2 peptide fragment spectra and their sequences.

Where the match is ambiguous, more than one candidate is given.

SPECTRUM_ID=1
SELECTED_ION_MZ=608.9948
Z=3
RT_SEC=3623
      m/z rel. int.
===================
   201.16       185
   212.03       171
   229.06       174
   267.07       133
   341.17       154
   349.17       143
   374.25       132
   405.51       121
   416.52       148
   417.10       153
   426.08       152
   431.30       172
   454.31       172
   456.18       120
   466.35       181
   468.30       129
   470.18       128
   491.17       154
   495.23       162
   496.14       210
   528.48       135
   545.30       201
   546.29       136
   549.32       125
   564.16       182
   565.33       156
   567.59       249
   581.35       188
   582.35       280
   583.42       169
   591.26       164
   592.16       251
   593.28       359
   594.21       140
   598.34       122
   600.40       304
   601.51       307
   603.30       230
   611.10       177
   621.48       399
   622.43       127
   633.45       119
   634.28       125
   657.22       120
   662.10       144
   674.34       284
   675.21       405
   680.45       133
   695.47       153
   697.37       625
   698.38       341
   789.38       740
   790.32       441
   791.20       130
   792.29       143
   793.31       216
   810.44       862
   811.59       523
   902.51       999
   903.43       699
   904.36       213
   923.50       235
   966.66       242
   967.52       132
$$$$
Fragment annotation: y3 +NLK at 374.25, y4 +G at 431.30, y5 +N at 545.30, y6 +E at 674.34, y7 +D at 789.38, y8 +L at 902.51, b2 +DL at 229.06, b4 +KP at 454.31, b6 +EN at 697.37, b6++ at 349.17, b7 +L at 810.44, b8 +L at 923.50, a2 at 201.16, precursor-H2O+++ at 603.30, b6 M+1 at 698.38, y7 M+1 at 790.32, b7 M+1 at 811.59, y8 M+1 at 903.43
First choice: DLKPENLLLDENGNLK [0.85] / DLKPENLLIDENGNLK [0.10]
The I/L forms fit the peaks equally well.

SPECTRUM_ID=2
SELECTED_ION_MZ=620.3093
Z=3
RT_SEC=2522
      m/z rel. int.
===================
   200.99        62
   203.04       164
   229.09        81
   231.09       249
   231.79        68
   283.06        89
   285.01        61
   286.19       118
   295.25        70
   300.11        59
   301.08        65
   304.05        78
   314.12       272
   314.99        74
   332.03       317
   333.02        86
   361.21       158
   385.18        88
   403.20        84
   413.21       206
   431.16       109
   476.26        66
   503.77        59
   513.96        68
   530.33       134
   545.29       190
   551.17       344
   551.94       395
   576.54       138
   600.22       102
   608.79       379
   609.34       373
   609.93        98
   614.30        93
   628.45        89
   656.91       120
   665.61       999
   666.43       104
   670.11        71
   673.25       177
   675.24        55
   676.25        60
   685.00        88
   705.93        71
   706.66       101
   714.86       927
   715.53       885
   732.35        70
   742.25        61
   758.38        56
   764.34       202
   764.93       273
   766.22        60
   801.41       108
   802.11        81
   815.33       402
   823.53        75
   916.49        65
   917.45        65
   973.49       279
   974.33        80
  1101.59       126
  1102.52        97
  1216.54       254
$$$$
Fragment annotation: y3 +GER at 361.21, y5 +AI at 545.29, y6 +Q at 673.25, y7 +K at 801.41, y8 +D at 916.49, y9 +G at 973.49, y11 +GA at 1101.59, y11++ at 551.17, y12 +D at 1216.54, y12++ at 608.79, y13++ +L at 665.61, y14++ +V at 714.86, y15++ +V at 764.34, b2 +DD at 231.09, b3 +T at 332.03, b4 +V at 431.16, b5 +V at 530.33, b7 +LD at 758.38, b8 +G at 815.33, y2-H2O at 286.19, y14-H2O++ at 705.93, b3-H2O at 314.12, b4-H2O at 413.21, a2 at 203.04, a4 at 403.20, precursor-H2O+++ at 614.30, y9 M+1 at 974.33, y11 M+1 at 1102.52
First choice: DDTVVLDGAGDKQAIGER [0.99]

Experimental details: The sample comes from Arabidopsis thaliana. Conditions of this sample: genotype: DCS5 overexpression (YFP tag); treatment: immunoprecipitation bait DCS5 (YFP tag). Proteins were subjected to digestion with trypsin. The measurements used Orbitrap Fusion as the mass spectrometer and HCD for fragmentation. Low-resolution MS/MS; allow 0.5 m/z on fragment masses.